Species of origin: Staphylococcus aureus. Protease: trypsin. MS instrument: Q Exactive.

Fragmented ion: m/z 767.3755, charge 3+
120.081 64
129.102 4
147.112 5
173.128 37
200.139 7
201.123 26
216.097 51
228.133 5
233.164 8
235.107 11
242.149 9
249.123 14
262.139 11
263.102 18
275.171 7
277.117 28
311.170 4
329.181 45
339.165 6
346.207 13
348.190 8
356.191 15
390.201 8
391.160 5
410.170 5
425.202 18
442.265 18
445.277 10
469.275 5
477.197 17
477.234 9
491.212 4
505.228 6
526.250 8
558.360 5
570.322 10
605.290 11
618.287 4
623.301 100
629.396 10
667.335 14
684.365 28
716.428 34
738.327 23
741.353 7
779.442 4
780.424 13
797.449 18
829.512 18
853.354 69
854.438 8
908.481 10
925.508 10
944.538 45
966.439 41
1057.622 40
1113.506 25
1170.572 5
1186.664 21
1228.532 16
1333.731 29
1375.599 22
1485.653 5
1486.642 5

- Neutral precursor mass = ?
  By the relation M = (m/z − 1.00728) × 3, M is 2299.105 Da.

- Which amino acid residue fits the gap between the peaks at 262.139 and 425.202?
  Observed difference: 163.063. Matching residue: tyrosine (Y). Residue mass: 163.063.

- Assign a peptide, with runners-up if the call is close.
  TNILQNLQFDFIDDPTYDK (99%)

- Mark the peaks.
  {"Imm-F": 120.081, "y1-H2O+": 129.102, "y1+": 147.112, "internal NI-CO": 200.139, "b2+": 216.097, "internal NI": 228.133, "internal FD-CO": 235.107, "internal LQ": 242.149, "y2+": 262.139, "internal FD": 263.102, "b3-H2O+": 311.170, "b3+": 329.181, "internal LQN": 356.191, "internal QFD": 391.160, "internal FDF": 410.170, "y3+": 425.202, "b4+": 442.265, "internal NILQ": 469.275, "internal DPTY": 477.197, "internal DFID": 491.212, "y4+": 526.250, "b5+": 570.322, "y5-H2O+": 605.290, "y5+": 623.301, "b6-NH3+": 667.335, "b6+": 684.365, "y6+": 738.327, "b7-H2O+": 779.442, "b7-NH3+": 780.424, "b7+": 797.449, "y7+": 853.354, "b8-NH3+": 908.481, "b8+": 925.508, "y8+": 966.439, "y9+": 1113.506, "b10-NH3+": 1170.572, "y10+": 1228.532, "y11+": 1375.599, "y12-H2O+": 1485.653, "y12-NH3+": 1486.642}
Likely co-fragmented peptide: TVFELDLSALVAGAK (2+, m/z 767.43): b2+ 201.123, y3+ 275.171, y4+ 346.207, b3+ 348.190, y5+ 445.277, b4+ 477.234, y6+ 558.360, y7+ 629.396, y8+ 716.428, y9+ 829.512, y10+ 944.538, y11+ 1057.622, y12+ 1186.664, y13+ 1333.731